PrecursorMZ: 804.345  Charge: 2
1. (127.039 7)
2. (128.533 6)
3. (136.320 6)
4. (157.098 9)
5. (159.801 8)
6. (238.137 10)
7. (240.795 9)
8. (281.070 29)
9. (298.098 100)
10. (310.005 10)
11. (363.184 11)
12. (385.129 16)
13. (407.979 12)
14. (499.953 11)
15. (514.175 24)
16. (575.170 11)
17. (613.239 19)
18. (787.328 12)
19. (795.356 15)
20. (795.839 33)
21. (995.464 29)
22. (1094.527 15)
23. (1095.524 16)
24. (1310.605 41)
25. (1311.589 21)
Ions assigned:
* 298.098 = b_2
* 363.184 = y_3
* 385.129 = b_3
* 514.175 = b_4
* 613.239 = b_5
* 795.356 = prec-H2O++
* 795.839 = prec-NH3++
* 995.464 = y_9
* 1094.527 = y_10
* 1095.524 = y_10 isotope
* 1310.605 = y_12
Sequence: C(cam)HSEVAETTETSEK (prob. 90%)
PTMs: carbamidomethylation on C1; Molecular formula: C63H102N18O29S; Calculated mass: 1606.6781 Da; Matched intensity: 66%; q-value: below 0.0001

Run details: The proteins had been digested by trypsin. Frag. method: HCD.